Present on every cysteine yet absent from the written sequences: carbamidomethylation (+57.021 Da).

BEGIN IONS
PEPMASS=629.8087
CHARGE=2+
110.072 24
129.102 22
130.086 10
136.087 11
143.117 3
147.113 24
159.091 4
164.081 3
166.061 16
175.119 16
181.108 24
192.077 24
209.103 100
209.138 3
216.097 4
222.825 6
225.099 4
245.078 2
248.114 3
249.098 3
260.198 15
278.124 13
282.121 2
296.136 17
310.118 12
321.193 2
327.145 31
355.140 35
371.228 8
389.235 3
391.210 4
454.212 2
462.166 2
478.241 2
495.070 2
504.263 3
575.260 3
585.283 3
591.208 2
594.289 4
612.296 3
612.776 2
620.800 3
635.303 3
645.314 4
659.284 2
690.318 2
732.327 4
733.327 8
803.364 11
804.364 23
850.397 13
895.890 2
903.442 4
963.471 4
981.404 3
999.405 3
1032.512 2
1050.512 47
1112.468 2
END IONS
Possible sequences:
1) AHSISQMDELK (confidence 99%)
Modified residues: none | Elemental formula: C52H87N15O19S | Share of listed intensity explained: 59% | Bonds covered: 9 of 10 | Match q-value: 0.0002 | Precursor neutral mass: 1257.603 Da | Order not shown by the fragments: S5-Q6
Fragment annotation: y1 at 147.113, y2 at 260.198, y3 at 389.235, y4 at 504.263, y5 at 635.303, y7 at 850.397, y8 at 963.471, y9 at 1050.512, y10^2 at 594.289, b2 at 209.103, b3 at 296.136, b9 at 999.405, y1-H2O at 129.102, y1-NH3 at 130.086, y3-H2O at 371.228, y9-H2O at 1032.512, y10-H2O^2 at 585.283, b3-H2O at 278.124, b4-H2O at 391.210, b5-H2O at 478.241, b9-H2O at 981.404, a2 at 181.108, p-H2O^2 at 620.800, SQ internal at 216.097, HS internal at 225.099, DE internal at 245.078, SQMD internal at 462.166, immonium H at 110.072

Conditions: Biological source: Verticillium dahliae JR2. Recorded for this sample: strain: JR2; material: mycelium; medium: simulated xylem medium; time: 2 days; extract: GFP pull-down eluate. The peptides result from digestion with trypsin. The instrument was Q Exactive HF. The peak lists were processed by MaxQuant, which moves fragments of known charge to their 1+ m/z.